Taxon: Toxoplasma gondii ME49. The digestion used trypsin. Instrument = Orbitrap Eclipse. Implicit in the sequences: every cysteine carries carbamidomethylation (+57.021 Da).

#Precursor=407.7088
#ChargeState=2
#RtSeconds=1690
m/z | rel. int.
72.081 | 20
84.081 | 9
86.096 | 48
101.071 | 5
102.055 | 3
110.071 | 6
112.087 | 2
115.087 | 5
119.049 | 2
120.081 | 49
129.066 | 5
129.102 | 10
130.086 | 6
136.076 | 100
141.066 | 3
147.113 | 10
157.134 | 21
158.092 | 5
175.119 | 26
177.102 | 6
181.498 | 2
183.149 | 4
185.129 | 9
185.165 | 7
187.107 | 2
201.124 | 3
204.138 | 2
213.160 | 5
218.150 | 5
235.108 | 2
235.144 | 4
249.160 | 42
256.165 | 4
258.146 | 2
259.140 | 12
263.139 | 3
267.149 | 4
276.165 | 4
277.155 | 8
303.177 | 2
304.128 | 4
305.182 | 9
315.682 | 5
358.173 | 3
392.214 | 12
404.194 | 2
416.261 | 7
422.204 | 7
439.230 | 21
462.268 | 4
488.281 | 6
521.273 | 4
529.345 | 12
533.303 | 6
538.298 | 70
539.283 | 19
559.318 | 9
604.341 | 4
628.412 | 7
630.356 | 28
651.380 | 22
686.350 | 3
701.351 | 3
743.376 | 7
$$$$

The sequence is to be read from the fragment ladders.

From precursor m/z 407.7088 and charge 2+, the neutral mass comes to 813.403 Da.

Reading from the C-terminal end, the y series starts at water plus a proton (19.018):
y1 147.113: +128.095 = K
y2 218.150: +71.037 = A
y3 305.182: +87.032 = S
y4 392.214: +87.032 = S
y5 539.283: +147.069 = F
y6 686.350: +147.067 = F
y7 743.376: +57.026 = G
From the final y ion to the whole peptide (MH+): 71.03 = A

Match = AGFFSSAK, mass (calc.) = 813.402 Da.

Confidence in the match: very high, 99%
Annotation:
- 147.113: y(1)
- 218.150: y(2)
- 305.182: y(3)
- 392.214: y(4)
- 539.283: y(5)
- 686.350: y(6)
- 743.376: y(7)
- 129.066: b(2)
- 129.102: y(1)-H2O
- 130.086: y(1)-NH3
- 201.124: y(2)-NH3
- 521.273: y(5)-H2O
- 101.071: a(2)
- 84.081: K-NH3 immonium
- 120.081: F immonium